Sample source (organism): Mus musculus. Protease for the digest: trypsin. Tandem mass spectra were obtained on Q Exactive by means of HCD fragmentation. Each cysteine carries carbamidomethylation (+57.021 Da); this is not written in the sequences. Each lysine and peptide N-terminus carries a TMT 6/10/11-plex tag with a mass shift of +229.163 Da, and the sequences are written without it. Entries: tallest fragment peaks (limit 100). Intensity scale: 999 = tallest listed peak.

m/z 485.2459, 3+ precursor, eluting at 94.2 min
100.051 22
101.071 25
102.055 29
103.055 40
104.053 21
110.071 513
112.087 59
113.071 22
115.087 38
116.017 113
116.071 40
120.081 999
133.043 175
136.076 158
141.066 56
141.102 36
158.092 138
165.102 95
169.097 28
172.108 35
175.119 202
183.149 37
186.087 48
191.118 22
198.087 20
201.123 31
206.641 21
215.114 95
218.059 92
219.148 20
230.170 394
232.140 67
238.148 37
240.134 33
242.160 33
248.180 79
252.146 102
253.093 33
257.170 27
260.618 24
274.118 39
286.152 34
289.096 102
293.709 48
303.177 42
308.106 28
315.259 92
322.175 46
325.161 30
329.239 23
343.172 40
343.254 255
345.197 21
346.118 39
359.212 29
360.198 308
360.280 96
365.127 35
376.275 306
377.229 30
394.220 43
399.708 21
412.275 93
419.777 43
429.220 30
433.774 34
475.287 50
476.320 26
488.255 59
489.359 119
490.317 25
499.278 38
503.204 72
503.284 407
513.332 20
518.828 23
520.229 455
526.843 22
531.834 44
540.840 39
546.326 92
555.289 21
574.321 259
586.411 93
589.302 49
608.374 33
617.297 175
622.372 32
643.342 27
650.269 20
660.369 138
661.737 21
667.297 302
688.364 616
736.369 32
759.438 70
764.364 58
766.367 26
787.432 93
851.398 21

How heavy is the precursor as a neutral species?
1452.716 Da, calculated as (m/z − 1.00728) × 3.

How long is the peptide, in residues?
Number of residues: 11.

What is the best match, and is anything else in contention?
ICANVFCGAGR [0.99]

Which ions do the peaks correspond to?
- immonium R-NH3, 112.087
- immonium F, 120.081
- immonium C(cam), 133.043
- y1-NH3, 158.092
- y1, 175.119
- AN internal, 186.087
- y2-NH3, 215.114
- CG internal, 218.059
- whole tag, 230.170
- y2, 232.140
- y5²⁺, 260.618
- y3-NH3, 286.152
- CGA internal, 289.096
- y3, 303.177
- FC internal, 308.106
- a1, 315.259
- y4-NH3, 343.172
- b1, 343.254
- CAN internal, 346.118
- y4, 360.198
- FCG internal, 365.127
- a2, 475.287
- y5-NH3, 503.204
- b2, 503.284
- y5, 520.229
- a3, 546.326
- b3, 574.321
- y6-NH3, 650.269
- a4, 660.369
- y6, 667.297
- b4, 688.364
- a5, 759.438
- y7, 766.367
- b5, 787.432

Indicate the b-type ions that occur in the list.
b1, b2, b3, b4 and b5.

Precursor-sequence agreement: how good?
The m/z should be 485.2462 in theory, so the error is -0.7 ppm.

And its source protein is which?
Follistatin-related protein 1 (Fstl1, Q62356), residues 28 to 38.